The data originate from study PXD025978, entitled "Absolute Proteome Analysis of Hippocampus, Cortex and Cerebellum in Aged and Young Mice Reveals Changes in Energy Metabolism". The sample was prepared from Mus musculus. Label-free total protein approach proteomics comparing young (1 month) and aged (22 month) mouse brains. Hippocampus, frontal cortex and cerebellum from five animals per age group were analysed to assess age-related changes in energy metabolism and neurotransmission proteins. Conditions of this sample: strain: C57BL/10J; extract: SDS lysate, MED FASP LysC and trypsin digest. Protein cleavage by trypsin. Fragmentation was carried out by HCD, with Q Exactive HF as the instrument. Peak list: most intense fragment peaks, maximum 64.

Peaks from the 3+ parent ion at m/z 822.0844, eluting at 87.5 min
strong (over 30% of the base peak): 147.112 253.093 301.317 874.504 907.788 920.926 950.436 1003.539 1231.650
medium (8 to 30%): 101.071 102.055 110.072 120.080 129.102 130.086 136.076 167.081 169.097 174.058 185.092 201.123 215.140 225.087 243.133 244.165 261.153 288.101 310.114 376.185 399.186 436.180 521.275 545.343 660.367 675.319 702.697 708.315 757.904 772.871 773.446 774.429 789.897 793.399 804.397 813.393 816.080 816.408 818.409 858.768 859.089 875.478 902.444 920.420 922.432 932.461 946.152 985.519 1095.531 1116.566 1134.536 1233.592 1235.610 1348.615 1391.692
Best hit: FRMESGIEPSVDLETLDERIK
P(correct): 99%
Mods: none
Monoisotopic mass: 2463.2315 Da
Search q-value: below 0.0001
Measured neutral mass: 2463.231 Da
Order not shown by the fragments: F1-G6, I7-E8, P9-S10, E18-I20
Fragment annotation:
950.436,b8
874.504,y7
1231.650,y10
147.112,y1
1003.539,y8
129.102,y1-H2O
399.186,internal PSVD
120.080,Imm-F
545.343,y4
708.315,b6
773.446,y6
816.408,prec-NH3^3+
660.367,y5
130.086,y1-NH3
757.904,y13^2+
1134.536,b10
1348.615,b12
102.055,Imm-E
1233.592,b11
816.080,prec-H2O^3+
985.519,y8-H2O